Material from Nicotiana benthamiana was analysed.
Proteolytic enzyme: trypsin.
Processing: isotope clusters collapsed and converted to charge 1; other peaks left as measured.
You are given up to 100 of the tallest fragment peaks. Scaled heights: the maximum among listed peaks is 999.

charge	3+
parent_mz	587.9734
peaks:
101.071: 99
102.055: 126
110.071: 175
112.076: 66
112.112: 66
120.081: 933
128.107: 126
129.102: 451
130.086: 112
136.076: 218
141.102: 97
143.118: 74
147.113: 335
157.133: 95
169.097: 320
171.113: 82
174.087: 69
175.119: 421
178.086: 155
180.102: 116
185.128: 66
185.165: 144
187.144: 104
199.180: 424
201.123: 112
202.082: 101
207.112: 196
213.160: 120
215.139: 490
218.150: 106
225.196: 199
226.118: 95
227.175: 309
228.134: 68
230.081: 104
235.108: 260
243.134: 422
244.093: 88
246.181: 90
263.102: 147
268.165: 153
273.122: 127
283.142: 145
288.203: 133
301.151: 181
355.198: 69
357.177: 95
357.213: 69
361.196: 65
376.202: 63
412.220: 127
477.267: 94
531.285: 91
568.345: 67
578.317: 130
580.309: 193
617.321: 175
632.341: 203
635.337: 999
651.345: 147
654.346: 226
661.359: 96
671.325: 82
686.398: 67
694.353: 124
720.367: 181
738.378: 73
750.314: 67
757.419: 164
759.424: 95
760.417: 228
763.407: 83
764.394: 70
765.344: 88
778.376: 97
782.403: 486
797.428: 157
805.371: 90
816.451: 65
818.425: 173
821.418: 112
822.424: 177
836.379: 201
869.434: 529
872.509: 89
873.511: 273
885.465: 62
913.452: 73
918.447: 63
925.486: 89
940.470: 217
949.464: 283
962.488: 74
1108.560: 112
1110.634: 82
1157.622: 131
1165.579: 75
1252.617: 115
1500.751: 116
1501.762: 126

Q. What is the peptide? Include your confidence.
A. IEPAVSGPAASFGTSATAK
Match probability: 0.99

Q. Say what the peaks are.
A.
  635.34 y(7)
  120.08 Imm-F
  869.43 y(9)
  215.14 a(2)
  782.40 y(8)
  129.10 y(1)-H2O
  243.13 b(2)
  147.11 y(1)
  654.35 b(7)
  940.47 y(10)
  822.42 b(9)
  617.32 y(7)-H2O
  268.17 int. PAV
  578.32 y(6)
  412.22 int. PAVSG
  1501.76 y(17)-H2O
  102.06 Imm-E
  1252.62 y(14)
  1108.56 y(12)
  130.09 y(1)-NH3
  201.12 y(2)-NH3
  218.15 y(2)
  226.12 int. GPA
  477.27 y(5)
  1165.58 y(13)
  962.49 b(11)-H2O
  764.39 y(8)-H2O
  355.20 int. PAVS